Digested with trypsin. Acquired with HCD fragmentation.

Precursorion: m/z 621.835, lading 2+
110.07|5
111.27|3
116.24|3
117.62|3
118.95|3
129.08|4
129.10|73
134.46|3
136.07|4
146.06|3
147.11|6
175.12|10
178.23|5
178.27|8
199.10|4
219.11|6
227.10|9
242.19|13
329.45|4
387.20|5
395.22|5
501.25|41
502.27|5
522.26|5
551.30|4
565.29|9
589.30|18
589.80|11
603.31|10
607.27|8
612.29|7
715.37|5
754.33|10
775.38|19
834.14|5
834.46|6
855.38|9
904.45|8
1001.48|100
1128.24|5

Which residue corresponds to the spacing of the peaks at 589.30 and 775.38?
The gap comes to 186.08. The residue that fits is tryptophan (W), residue mass 186.08.

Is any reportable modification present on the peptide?
No, nothing to report.

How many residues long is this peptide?
10 residues in total.

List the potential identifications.
LKPEWGHFTK
Estimated probability: 98%
Not ruled out: none found

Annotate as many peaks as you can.
m/z 110.07: H immonium
m/z 129.10: y1-18
m/z 147.11: y1
m/z 199.10: internal PE-28
m/z 227.10: internal PE
m/z 242.19: b2
m/z 501.25: y8^2
m/z 565.29: y9^2
m/z 589.30: y5
m/z 775.38: y6
m/z 1001.48: y8